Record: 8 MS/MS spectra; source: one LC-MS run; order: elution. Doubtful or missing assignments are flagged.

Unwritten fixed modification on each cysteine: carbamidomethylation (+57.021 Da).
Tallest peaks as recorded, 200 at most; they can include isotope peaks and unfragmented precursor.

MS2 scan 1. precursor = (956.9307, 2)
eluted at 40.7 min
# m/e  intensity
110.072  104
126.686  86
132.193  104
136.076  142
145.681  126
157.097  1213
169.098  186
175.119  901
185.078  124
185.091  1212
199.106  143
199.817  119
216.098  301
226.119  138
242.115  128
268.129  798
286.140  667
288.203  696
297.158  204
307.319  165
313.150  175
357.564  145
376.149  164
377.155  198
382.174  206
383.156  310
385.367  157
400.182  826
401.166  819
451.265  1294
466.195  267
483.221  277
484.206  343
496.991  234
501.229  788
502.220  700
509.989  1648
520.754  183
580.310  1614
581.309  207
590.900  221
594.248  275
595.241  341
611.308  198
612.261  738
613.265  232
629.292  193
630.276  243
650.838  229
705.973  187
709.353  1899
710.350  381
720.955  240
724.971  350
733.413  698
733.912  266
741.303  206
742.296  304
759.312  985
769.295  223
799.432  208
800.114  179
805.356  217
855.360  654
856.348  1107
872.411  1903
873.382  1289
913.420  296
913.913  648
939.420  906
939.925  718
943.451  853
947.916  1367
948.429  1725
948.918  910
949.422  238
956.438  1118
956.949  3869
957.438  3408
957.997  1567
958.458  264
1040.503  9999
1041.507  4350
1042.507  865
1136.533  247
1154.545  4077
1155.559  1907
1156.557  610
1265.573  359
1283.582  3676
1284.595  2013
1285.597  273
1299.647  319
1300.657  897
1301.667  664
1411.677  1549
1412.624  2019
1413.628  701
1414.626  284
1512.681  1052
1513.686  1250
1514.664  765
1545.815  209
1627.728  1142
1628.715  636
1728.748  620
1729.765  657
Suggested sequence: SPTNTQ[+0.9840]ENPAYEEYIR
Certainty: 99%
Close rivals: none
Mass error: -0.9 ppm; Order taken from the database: none
Fragment ions: 1040.50 [y8]; 1041.51 [y8 isotope]; 1154.55 [y9]; 1283.58 [y10]; 1412.62 [y11]; 1284.60 [y10 isotope]; 872.41 [y6]; 709.35 [y5]; 580.31 [y4]; 947.92 [precursor-H2O²⁺]; 451.27 [y3]; 1513.69 [y12]; 157.10 [a2]; 185.09 [b2]; 1627.73 [y13]; 759.31 [b7]; 175.12 [y1]; 1042.51 [y8 2nd isotope]; 943.45 [y7]; 400.18 [b4]; 268.13 [b3-H2O]; 501.23 [b5]; 612.26 [b6-H2O]; 1413.63 [y11 isotope]; 288.20 [y2]; 286.14 [b3]; 1729.77 [y14 isotope]; 855.36 [b8-H2O]; 1728.75 [y14]; 710.35 [y5 isotope]; 1265.57 [y10-H2O]; 484.21 [b5-NH3]; 383.16 [b4-NH3]; 742.30 [b7-NH3]; 216.10 [int TN]; 913.42 [y15²⁺]; 1414.63 [y11 2nd isotope]; 483.22 [b5-H2O]; 1285.60 [y10 2nd isotope]; 1136.53 [y9-H2O]; 630.28 [b6]; 613.27 [b6-H2O isotope]; 805.36 [y13-H2O²⁺]; 581.31 [y4 isotope]; 382.17 [b4-H2O]; 741.30 [b7-H2O]; 169.10 [int PA]; 520.75 [y8²⁺]; 313.15 [int PTN]; 199.11 [int PT]; 136.08 [immonium Y]

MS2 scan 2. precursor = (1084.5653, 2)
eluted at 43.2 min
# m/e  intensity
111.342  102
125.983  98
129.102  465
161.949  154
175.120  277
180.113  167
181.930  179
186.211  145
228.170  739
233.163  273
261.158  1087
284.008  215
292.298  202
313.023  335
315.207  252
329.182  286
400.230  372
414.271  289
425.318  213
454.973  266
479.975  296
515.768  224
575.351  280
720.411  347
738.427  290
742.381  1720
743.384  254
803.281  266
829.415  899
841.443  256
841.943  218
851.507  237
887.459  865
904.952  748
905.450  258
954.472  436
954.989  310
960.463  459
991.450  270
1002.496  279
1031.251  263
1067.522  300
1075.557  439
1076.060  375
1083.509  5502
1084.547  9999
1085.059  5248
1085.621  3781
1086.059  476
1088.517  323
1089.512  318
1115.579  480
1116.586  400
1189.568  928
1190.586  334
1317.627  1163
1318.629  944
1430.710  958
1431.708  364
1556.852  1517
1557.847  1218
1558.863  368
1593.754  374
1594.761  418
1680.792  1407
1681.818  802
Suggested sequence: FLVKSYLQTQMSPGSTPQR
Certainty: 99%
Close rivals: none
Mass error: +3.0 ppm; Order taken from the database: F1-L2, P13-T16, P17-Q18
Fragment ions: 742.38 [y7]; 1680.79 [y15]; 1317.63 [y12]; 261.16 [b2]; 1430.71 [y13]; 1318.63 [y12 isotope]; 1189.57 [y11]; 829.42 [y8]; 904.95 [y16²⁺]; 228.17 [int VK]; 960.46 [y9]; 1075.56 [precursor-H2O²⁺]; 954.47 [y17²⁺]; 1594.76 [y14 isotope]; 1076.06 [precursor-H2O²⁺ isotope]; 1593.75 [y14]; 400.23 [y3]; 1431.71 [y13 isotope]; 720.41 [b6-H2O]; 1088.52 [y10]; 1089.51 [y10 isotope]; 738.43 [b6]; 575.35 [b5]; 1002.50 [y18-NH3²⁺]; 175.12 [y1]; 233.16 [a2]; 905.45 [y16²⁺ isotope]; 743.38 [y7 isotope]; 851.51 [b7]

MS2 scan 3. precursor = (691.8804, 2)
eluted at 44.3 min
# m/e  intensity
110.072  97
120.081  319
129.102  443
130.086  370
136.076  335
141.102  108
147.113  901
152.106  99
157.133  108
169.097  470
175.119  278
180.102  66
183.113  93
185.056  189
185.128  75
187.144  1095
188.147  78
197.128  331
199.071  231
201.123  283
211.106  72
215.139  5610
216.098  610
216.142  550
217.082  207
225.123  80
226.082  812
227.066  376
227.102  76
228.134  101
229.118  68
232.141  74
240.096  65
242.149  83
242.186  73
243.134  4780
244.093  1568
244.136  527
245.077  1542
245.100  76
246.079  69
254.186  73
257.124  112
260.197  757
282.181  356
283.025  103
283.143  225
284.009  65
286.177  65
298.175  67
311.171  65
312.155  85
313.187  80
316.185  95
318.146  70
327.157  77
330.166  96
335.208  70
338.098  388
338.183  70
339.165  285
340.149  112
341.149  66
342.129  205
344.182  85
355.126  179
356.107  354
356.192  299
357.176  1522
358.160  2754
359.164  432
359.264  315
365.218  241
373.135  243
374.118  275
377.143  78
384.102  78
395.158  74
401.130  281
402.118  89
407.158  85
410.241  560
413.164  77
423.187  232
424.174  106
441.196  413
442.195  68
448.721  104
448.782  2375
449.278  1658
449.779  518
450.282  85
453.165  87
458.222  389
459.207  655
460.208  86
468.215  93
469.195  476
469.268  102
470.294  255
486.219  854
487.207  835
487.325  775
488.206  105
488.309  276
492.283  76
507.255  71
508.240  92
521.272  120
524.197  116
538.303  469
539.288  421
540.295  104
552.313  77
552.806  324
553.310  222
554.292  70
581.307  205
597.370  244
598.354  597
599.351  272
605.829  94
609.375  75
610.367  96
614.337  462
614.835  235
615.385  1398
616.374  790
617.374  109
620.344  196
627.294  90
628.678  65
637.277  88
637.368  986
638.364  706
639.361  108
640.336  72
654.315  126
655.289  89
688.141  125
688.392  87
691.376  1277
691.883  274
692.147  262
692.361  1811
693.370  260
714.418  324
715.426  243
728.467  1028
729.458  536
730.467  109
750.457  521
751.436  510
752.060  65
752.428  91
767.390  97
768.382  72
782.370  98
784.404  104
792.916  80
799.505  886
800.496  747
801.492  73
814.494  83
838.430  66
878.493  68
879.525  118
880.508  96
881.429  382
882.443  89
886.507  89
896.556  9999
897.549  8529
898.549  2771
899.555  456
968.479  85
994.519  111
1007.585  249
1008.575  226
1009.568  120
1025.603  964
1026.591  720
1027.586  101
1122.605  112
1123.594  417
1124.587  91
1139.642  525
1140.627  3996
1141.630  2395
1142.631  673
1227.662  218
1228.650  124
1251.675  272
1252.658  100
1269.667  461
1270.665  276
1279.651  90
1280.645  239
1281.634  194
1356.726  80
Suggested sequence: LEN[+0.9840]EPAIQQVLK
Certainty: 99%
Close rivals: none
Mass error: +0.7 ppm; Order taken from the database: none
Fragment ions: 896.56 [y8]; 215.14 [a2]; 243.13 [b2]; 1140.63 [y10]; 358.16 [b3]; 1141.63 [y10 isotope]; 448.78 [y8²⁺]; 245.08 [int EN[+0.9840]]; 615.39 [y5]; 728.47 [y6]; 637.37 [int PAIQQV]; 1025.60 [y9]; 147.11 [y1]; 799.51 [y7]; 487.21 [b4]; 487.33 [y4]; 260.20 [y2]; 1142.63 [y10 2nd isotope]; 459.21 [a4]; 598.35 [y5-NH3]; 410.24 [int PAIQ]; 216.14 [a2 isotope]; 244.14 [b2 isotope]; 469.20 [b4-H2O]; 169.10 [int PA]; 538.30 [int PAIQQ]; 1269.67 [y11]; 129.10 [y1-H2O]; 359.16 [b3 isotope]; 1123.59 [y10-NH3]; 227.07 [int EN[+0.9840]-H2O]; 130.09 [y1-NH3]; 282.18 [int PAI]; 356.11 [int EN[+0.9840]E-H2O]; 359.26 [y3]; 356.19 [int QQV]; 1270.67 [y11 isotope]; 374.12 [int EN[+0.9840]E]; 691.88 [precursor²⁺]; 470.29 [y4-NH3]; 1007.59 [y9-H2O]; 1008.58 [y9-NH3]; 217.08 [int EN[+0.9840]-CO]; 342.13 [int N[+0.9840]EP]; 879.53 [y8-NH3]; 257.12 [int QQ]; 340.15 [b3-H2O]; 157.13 [int AI-CO]; 141.10 [int PA-CO]; 488.21 [b4 isotope]; 228.13 [int QV]; 330.17 [a3]; 627.29 [a6]; 655.29 [b6]; 637.28 [b6-H2O]; 460.21 [a4 isotope]; 242.15 [int IQ]; 225.12 [b2-H2O]; 313.19 [int AIQ]; 413.16 [int N[+0.9840]EPA]; 227.10 [int EP]; 185.13 [int AI]; 242.19 [y2-H2O]; 768.38 [b7]; 246.08 [int EN[+0.9840] isotope]

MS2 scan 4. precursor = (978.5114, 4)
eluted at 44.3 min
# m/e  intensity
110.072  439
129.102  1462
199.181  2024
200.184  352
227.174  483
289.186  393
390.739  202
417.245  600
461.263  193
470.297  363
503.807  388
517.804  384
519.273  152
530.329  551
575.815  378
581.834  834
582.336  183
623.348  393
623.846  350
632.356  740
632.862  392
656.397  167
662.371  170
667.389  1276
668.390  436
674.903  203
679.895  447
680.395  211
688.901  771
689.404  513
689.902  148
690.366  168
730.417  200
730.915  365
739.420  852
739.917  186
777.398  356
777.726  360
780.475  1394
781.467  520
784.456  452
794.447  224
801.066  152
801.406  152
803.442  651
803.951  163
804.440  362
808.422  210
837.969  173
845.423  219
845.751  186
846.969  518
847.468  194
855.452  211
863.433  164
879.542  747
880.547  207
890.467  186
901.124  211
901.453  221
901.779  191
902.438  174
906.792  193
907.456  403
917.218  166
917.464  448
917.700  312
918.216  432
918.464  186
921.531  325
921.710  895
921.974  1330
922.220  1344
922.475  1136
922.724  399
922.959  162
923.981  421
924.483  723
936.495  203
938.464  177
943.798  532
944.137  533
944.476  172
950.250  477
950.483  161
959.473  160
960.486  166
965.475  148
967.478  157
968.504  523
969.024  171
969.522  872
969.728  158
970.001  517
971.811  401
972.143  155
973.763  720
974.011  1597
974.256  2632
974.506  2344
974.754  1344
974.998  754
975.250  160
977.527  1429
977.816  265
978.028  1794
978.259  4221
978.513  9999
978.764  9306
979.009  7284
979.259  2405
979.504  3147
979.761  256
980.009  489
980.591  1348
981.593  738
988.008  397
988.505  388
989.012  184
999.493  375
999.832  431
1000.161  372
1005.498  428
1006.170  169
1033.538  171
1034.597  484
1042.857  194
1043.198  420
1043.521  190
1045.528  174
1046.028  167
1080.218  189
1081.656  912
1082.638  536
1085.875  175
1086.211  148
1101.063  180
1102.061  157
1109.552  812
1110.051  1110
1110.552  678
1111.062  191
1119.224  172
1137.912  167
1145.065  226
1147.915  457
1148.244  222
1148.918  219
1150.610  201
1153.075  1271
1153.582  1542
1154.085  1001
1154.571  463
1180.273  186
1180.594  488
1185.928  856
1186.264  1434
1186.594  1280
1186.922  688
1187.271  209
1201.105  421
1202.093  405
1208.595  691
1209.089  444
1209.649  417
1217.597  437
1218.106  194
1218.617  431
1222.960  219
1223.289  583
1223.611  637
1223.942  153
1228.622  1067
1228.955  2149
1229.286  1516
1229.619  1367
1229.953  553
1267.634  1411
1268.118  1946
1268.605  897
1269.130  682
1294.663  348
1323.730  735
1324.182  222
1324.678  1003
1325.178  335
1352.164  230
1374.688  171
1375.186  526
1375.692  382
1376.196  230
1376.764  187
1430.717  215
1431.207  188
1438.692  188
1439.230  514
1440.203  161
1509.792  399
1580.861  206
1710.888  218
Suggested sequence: LIKDSVQHLQTLTQSGADQHEAWNQTTVIHLQAAK with an M+1 precursor
Certainty: 90%
Close rivals: none
Order taken from the database: S5-V6, G16-A17, A33-K35
Fragment ions: 978.51 [precursor⁴⁺ isotope]; 978.76 [precursor⁴⁺ 2nd isotope]; 979.01 [precursor⁴⁺ 3rd isotope]; 978.26 [precursor⁴⁺]; 974.26 [precursor-NH3⁴⁺ isotope]; 974.51 [precursor-NH3⁴⁺ 2nd isotope]; 1228.96 [y33³⁺ isotope]; 199.18 [a2]; 974.01 [precursor-NH3⁴⁺]; 1153.58 [y21²⁺ isotope]; 1229.29 [y33³⁺ 2nd isotope]; 129.10 [y1-H2O]; 1186.26 [y32³⁺ isotope]; 1267.63 [y23²⁺]; 780.48 [y7]; 1229.62 [y33³⁺ 3rd isotope]; 980.59 [y9]; 974.75 [precursor-NH3⁴⁺ 3rd isotope]; 1186.59 [y32³⁺ 2nd isotope]; 667.39 [y6]; 1153.08 [y21²⁺]; 1110.05 [y20²⁺ isotope]; 1228.62 [y33³⁺]; 1324.68 [y24²⁺ isotope]; 1154.09 [y21²⁺ 2nd isotope]; 1081.66 [y10]; 1185.93 [y32³⁺]; 739.42 [b13²⁺]; 581.83 [b10²⁺]; 1109.55 [y20²⁺]; 688.90 [b12²⁺]; 879.54 [y8]; 632.36 [b11²⁺]; 981.59 [y9 isotope]; 1323.73 [y12]; 924.48 [y16²⁺ isotope]; 973.76 [precursor-H2O⁴⁺]; 1208.60 [y22-NH3²⁺]; 1186.92 [y32³⁺ 3rd isotope]; 1110.55 [y20²⁺ 2nd isotope]; 803.44 [b14²⁺]; 417.25 [y4]; 530.33 [y5]; 944.14 [b25³⁺ isotope]; 943.80 [b25³⁺]; 1375.19 [y25²⁺ isotope]; 968.50 [b18²⁺]; 846.97 [b15²⁺]; 689.40 [b12²⁺ isotope]; 1034.60 [b9]; 227.17 [b2]; 784.46 [b7]; 679.90 [b12-H2O²⁺]; 1209.09 [y22-NH3²⁺ isotope]; 110.07 [immonium H]; 668.39 [y6 isotope]; 1201.11 [b22²⁺]; 923.98 [y16²⁺]; 1043.20 [y28³⁺ isotope]; 1509.79 [y13]; 988.01 [y17²⁺]; 289.19 [y3]; 623.35 [b11-H2O²⁺]; 632.86 [b11²⁺ isotope]; 988.51 [y17²⁺ isotope]; 517.80 [b9²⁺]; 1375.69 [y25²⁺ 2nd isotope]; 730.92 [b13-NH3²⁺]; 470.30 [b4]; 777.73 [b21³⁺ isotope]; 777.40 [b21³⁺]; 200.18 [a2 isotope]; 623.85 [b11-H2O²⁺ isotope]; 1325.18 [y24²⁺ 2nd isotope]; 921.53 [b8]; 1376.20 [y25²⁺ 3rd isotope]; 794.45 [b14-H2O²⁺]; 1324.18 [y24²⁺]; 901.45 [b24³⁺ isotope]; 845.42 [y23³⁺]; 855.45 [y15²⁺]; 901.12 [b24³⁺]; 680.40 [b12-H2O²⁺ isotope]; 880.55 [y8 isotope]; 1580.86 [y14]; 390.74 [y7²⁺]; 730.42 [b13-H2O²⁺]; 1042.86 [y28³⁺]; 847.47 [b15²⁺ isotope]; 461.26 [b8²⁺]; 1111.06 [y20²⁺ 3rd isotope]; 1438.69 [y26²⁺]; 1376.76 [b12]; 739.92 [b13²⁺ isotope]; 845.75 [y23³⁺ isotope]; 989.01 [y17²⁺ 2nd isotope]; 582.34 [b10²⁺ isotope]; 1101.06 [b20²⁺]; 1045.53 [y18²⁺]; 837.97 [b15-H2O²⁺]; 944.48 [b25³⁺ 2nd isotope]; 1374.69 [y25²⁺]; 662.37 [y12²⁺]; 656.40 [b6]; 1046.03 [y18²⁺ isotope]; 803.95 [b14²⁺ isotope]; 959.47 [y26³⁺]; 801.07 [b22³⁺]; 801.41 [b22³⁺ isotope]; 689.90 [b12²⁺ 2nd isotope]

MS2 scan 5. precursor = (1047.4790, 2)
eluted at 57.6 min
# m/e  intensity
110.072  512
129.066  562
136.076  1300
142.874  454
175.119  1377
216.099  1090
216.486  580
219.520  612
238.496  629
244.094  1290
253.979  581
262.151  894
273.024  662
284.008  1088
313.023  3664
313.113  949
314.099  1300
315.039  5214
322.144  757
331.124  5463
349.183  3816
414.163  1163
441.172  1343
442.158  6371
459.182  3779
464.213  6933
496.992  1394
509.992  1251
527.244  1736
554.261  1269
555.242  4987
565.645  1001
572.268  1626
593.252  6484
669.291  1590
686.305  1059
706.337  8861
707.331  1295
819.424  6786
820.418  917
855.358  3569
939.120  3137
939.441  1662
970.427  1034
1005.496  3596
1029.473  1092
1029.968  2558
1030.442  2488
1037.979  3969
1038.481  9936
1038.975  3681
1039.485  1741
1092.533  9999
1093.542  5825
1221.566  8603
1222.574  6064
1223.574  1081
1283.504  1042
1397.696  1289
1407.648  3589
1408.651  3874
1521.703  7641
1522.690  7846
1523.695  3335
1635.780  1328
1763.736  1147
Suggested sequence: QSDQINWESWLLEDSSR with an M+1 precursor
Certainty: 65%
Close rivals: QSDQIN[+0.9840]WESWLLEDSSR (prob. 20%)
The extra dalton could be deamidation or an isotope peak.
Fragment ions (first sequence): 1092.53 [y9]; 1038.48 [precursor-NH3²⁺]; 706.34 [y6]; 1221.57 [y10]; 1521.70 [y12]; 464.21 [y4]; 819.42 [y7]; 593.25 [y5]; 442.16 [b4-NH3]; 1222.57 [y10 isotope]; 1093.54 [y9 isotope]; 331.12 [b3]; 555.24 [b5-NH3]; 1037.98 [precursor-H2O²⁺]; 1408.65 [y11 isotope]; 349.18 [y3]; 459.18 [b4]; 1038.98 [precursor-NH3²⁺ isotope]; 1005.50 [y8]; 1407.65 [y11]; 855.36 [b7-NH3]; 1039.49 [precursor-NH3²⁺ 2nd isotope]; 939.44 [y15²⁺]; 572.27 [b5]; 669.29 [b6-NH3]; 175.12 [y1]; 441.17 [b4-H2O]; 314.10 [b3-NH3]; 244.09 [int DQ]; 554.26 [b5-H2O]; 216.10 [b2]; 1223.57 [y10 2nd isotope]; 686.31 [b6]; 313.11 [b3-H2O]; 262.15 [y2]

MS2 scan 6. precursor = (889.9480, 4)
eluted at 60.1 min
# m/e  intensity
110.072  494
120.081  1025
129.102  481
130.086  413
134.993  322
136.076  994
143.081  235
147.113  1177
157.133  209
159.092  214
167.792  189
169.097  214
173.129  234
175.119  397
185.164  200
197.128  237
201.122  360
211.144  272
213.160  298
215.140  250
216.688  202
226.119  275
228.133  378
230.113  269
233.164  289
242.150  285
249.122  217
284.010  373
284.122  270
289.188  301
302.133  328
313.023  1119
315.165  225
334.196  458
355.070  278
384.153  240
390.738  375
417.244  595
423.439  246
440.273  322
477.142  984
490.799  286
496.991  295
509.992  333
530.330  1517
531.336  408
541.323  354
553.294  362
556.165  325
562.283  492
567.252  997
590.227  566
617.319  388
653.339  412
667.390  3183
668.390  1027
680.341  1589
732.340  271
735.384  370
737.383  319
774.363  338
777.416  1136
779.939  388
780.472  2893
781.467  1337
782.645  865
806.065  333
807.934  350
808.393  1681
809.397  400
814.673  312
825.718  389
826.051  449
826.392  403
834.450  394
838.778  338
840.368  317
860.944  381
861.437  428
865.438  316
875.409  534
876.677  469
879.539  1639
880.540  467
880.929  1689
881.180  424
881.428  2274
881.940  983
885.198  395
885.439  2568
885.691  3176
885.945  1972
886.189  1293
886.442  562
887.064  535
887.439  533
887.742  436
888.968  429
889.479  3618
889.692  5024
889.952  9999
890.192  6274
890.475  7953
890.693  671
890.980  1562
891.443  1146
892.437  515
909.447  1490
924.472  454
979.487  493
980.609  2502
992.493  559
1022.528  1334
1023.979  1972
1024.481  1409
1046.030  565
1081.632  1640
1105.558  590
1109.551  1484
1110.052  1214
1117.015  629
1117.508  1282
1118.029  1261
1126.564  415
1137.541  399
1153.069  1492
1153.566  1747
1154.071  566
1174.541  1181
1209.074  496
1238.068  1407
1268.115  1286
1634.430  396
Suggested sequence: DSVQHLQTLTQSGADQHEAWNQTTVIHLQAAK with an M+1 precursor
Certainty: 90%
Close rivals: none
Order taken from the database: D1-V3, Q4-H5, G13-A19, N21-Q22
Fragment ions: 889.69 [precursor⁴⁺]; 667.39 [y6]; 885.69 [precursor-NH3⁴⁺ isotope]; 780.47 [y7]; 885.44 [precursor-NH3⁴⁺]; 885.95 [precursor-NH3⁴⁺ 2nd isotope]; 1023.98 [b19²⁺]; 1153.57 [y21²⁺ isotope]; 808.39 [b7]; 1081.63 [y10]; 879.54 [y8]; 680.34 [b6]; 530.33 [y5]; 1153.07 [y21²⁺]; 909.45 [b8]; 1109.55 [y20²⁺]; 1024.48 [b19²⁺ isotope]; 1238.07 [b22²⁺]; 1022.53 [b9]; 886.19 [precursor-NH3⁴⁺ 3rd isotope]; 1117.51 [b20²⁺ isotope]; 1110.05 [y20²⁺ isotope]; 147.11 [y1]; 668.39 [y6 isotope]; 567.25 [b5]; 1117.02 [b20²⁺]; 417.24 [y4]; 1105.56 [b10-H2O]; 1154.07 [y21²⁺ 2nd isotope]; 110.07 [immonium H]; 979.49 [y17-NH3²⁺]; 562.28 [b10²⁺]; 129.10 [y1-H2O]; 880.54 [y8 isotope]; 334.20 [y6²⁺]; 826.05 [b22³⁺ isotope]; 130.09 [y1-NH3]; 531.34 [y5 isotope]; 826.39 [b22³⁺ 2nd isotope]; 809.40 [b7 isotope]; 885.20 [precursor-H2O⁴⁺]; 825.72 [b22³⁺]; 617.32 [b11-H2O²⁺]; 228.13 [int VQ]; 390.74 [y7²⁺]; 553.29 [b10-H2O²⁺]; 201.12 [y2-NH3]; 541.32 [y10²⁺]; 302.13 [b3]; 440.27 [y8²⁺]; 289.19 [y3]; 213.16 [int VI]; 490.80 [y9²⁺]; 242.15 [int LQ]; 284.12 [b3-H2O]; 230.11 [int QT]; 215.14 [int TL]; 197.13 [int TL-H2O]; 143.08 [int AA]; 315.17 [int SVQ]; 159.09 [immonium W]; 185.16 [int VI-CO]

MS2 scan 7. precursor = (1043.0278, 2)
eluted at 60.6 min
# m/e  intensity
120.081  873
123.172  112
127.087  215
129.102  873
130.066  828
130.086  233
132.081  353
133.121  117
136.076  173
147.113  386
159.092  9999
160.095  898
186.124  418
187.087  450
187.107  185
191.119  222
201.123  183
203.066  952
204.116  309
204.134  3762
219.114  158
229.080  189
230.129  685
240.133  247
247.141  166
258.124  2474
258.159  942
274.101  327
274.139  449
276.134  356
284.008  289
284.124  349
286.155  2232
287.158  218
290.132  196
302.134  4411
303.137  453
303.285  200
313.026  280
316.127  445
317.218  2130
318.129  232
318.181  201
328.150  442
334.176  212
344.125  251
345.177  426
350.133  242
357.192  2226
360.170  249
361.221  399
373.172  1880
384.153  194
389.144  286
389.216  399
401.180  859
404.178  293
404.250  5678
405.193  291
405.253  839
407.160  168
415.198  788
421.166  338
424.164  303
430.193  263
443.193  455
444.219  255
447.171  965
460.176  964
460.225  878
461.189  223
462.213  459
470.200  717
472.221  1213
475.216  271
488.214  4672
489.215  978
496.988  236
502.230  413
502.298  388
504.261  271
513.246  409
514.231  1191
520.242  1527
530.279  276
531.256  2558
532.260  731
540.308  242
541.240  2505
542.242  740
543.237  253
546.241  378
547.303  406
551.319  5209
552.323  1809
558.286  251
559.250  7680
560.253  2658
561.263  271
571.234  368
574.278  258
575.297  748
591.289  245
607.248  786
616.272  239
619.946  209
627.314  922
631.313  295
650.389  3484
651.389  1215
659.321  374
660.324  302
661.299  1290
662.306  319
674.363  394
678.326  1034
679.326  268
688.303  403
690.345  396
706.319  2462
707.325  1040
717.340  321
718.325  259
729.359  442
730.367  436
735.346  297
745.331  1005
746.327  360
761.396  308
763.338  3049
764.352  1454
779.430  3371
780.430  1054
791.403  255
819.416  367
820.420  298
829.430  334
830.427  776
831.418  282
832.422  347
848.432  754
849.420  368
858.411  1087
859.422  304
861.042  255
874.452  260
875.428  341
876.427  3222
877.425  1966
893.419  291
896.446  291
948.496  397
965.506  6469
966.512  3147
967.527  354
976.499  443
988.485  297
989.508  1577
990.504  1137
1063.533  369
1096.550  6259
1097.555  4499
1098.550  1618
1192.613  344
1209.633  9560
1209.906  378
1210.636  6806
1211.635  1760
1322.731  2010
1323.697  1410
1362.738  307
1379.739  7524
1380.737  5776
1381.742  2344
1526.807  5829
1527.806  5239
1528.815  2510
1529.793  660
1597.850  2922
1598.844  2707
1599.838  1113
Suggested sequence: SDVWAFGILMWEVFSLGK
Certainty: 99%
Close rivals: none
Mass error: -1.5 ppm; Order taken from the database: S1-D2
Fragment ions: 159.09 [immonium W]; 1209.63 [y10]; 559.25 [b5]; 1379.74 [y12]; 1210.64 [y10 isotope]; 965.51 [y8]; 1096.55 [y9]; 1526.81 [y13]; 1380.74 [y12 isotope]; 404.25 [y4]; 1527.81 [y13 isotope]; 551.32 [y5]; 488.21 [b4]; 1097.56 [y9 isotope]; 302.13 [b3]; 204.13 [y2]; 650.39 [y6]; 779.43 [y7]; 876.43 [b8]; 966.51 [y8 isotope]; 763.34 [b7]; 1597.85 [y14]; 1598.84 [y14 isotope]; 560.25 [int LMWE]; 531.26 [a5]; 1528.82 [y13 2nd isotope]; 541.24 [b5-H2O]; 258.12 [int WA]; 706.32 [b6]; 1381.74 [y12 2nd isotope]; 286.16 [int VW]; 357.19 [int VWA]; 317.22 [y3]; 877.43 [b8 isotope]; 552.32 [y5 isotope]; 1211.64 [y10 2nd isotope]; 1098.55 [y9 2nd isotope]; 989.51 [b9]; 651.39 [y6 isotope]; 472.22 [int DVWA]; 990.50 [b9 isotope]; 1599.84 [y14 2nd isotope]; 858.41 [b8-H2O]; 780.43 [y7 isotope]; 707.33 [b6 isotope]; 678.33 [a6]; 745.33 [b7-H2O]; 489.22 [b4 isotope]; 447.17 [int MWE]; 203.07 [b2]; 258.16 [int VW-CO]; 160.10 [immonium W isotope]; 129.10 [y1-H2O]; 120.08 [immonium F]; 401.18 [int DVW]; 405.25 [y4 isotope]; 415.20 [int WEV]; 848.43 [a8]; 542.24 [b5-H2O isotope]; 532.26 [a5 isotope]; 470.20 [b4-H2O]; 230.13 [int WA-CO]; 462.21 [int WAFG]; 303.14 [b3 isotope]; 274.14 [a3]; 316.13 [int WE]; 186.12 [y2-H2O]; 688.30 [b6-H2O]; 389.22 [int AFGI]; 147.11 [y1]; 546.24 [int MWEV]; 276.13 [int AFG]; 284.12 [b3-H2O]; 1192.61 [y10-NH3]; 859.42 [b8-H2O isotope]; 735.35 [a7]; 405.19 [int WAF]; 504.26 [int VWAF]; 679.33 [a6 isotope]; 130.09 [y1-NH3]; 318.13 [int MW]; 191.12 [int AF-CO]; 287.16 [int VW isotope]; 334.18 [int VFS]; 318.18 [int FGI]; 290.13 [int MW-CO]; 187.11 [y2-NH3]; 201.12 [int SL]; 219.11 [int AF]

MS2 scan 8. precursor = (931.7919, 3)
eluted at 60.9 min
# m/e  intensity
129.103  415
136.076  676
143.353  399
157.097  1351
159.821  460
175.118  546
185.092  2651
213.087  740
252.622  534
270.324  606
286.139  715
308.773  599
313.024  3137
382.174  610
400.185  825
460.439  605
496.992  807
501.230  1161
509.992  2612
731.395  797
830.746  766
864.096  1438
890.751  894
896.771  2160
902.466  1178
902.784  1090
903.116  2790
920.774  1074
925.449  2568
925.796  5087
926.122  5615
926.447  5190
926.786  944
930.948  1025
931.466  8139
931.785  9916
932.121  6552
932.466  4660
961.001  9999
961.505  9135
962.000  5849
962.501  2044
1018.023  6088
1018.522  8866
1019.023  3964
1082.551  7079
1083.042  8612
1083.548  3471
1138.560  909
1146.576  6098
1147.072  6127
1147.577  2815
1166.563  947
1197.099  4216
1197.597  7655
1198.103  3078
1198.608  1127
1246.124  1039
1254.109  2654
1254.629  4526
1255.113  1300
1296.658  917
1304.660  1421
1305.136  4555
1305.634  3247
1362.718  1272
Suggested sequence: SPTNTQENPAYEEYIRPLLQSWR with an M+1 precursor
Certainty: 90%
Close rivals: none
Order taken from the database: S1-P2, P9-W22
Fragment ions: 961.00 [y15²⁺]; 961.51 [y15²⁺ isotope]; 1018.52 [y16²⁺ isotope]; 1197.60 [y19²⁺ isotope]; 1082.55 [y17²⁺]; 1147.07 [y18²⁺ isotope]; 1146.58 [y18²⁺]; 1018.02 [y16²⁺]; 962.00 [y15²⁺ 2nd isotope]; 925.80 [precursor-NH3³⁺]; 1197.10 [y19²⁺]; 1019.02 [y16²⁺ 2nd isotope]; 1198.10 [y19²⁺ 2nd isotope]; 1147.58 [y18²⁺ 2nd isotope]; 1254.11 [y20²⁺]; 185.09 [b2]; 925.45 [precursor-H2O³⁺]; 962.50 [y15²⁺ 3rd isotope]; 1304.66 [y21²⁺]; 157.10 [a2]; 501.23 [b5]; 1198.61 [y19²⁺ 3rd isotope]; 400.19 [b4]; 286.14 [b3]; 136.08 [immonium Y]; 382.17 [b4-H2O]; 175.12 [y1]

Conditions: Origin (species): Homo sapiens. Cleaved with trypsin. Fragmentation | HCD.